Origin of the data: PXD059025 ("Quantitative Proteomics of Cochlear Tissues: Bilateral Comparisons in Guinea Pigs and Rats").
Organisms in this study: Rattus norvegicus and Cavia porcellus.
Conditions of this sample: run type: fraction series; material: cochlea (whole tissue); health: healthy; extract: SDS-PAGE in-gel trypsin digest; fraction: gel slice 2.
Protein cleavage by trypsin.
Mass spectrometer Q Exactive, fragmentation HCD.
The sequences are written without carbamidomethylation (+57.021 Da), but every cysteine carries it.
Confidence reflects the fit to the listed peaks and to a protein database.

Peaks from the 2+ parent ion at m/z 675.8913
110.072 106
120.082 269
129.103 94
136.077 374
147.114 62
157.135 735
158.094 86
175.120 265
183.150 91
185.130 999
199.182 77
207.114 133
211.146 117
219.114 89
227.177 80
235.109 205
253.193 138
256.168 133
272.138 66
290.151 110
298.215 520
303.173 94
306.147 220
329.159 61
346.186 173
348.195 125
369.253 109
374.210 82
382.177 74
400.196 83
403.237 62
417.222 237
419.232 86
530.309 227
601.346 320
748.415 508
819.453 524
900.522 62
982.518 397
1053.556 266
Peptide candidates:
1. ALLAYAFALAGNR (firm, 99%)
Mods: none
Chemical formula: C63H99N17O16
Mass error: +16.6 ppm
Share of listed intensity explained: 90%
Bonds covered: 10 of 12
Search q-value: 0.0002
Measured neutral mass: 1349.768 Da
Annotated peaks: y1 at 175.120 | y3 at 346.186 | y4 at 417.222 | y5 at 530.309 | y6 at 601.346 | y7 at 748.415 | y8 at 819.453 | y9 at 982.518 | y10 at 1053.556 | b2 at 185.130 | b3 at 298.215 | b4 at 369.253 | y1-NH3 at 158.094 | y2-NH3 at 272.138 | y3-NH3 at 329.159 | y4-NH3 at 400.196 | a2 at 157.135 | int. LL-CO at 199.182 | int. AY-CO at 207.114 | int. AF at 219.114 | int. LL at 227.177 | int. AY at 235.109 | int. ALA at 256.168 | int. AFA at 290.151 | int. AYA at 306.147 | int. LAY at 348.195 | int. YAF at 382.177 | int. AFAL at 403.237 | int. LAYA at 419.232 | imm(F) at 120.082 | imm(Y) at 136.077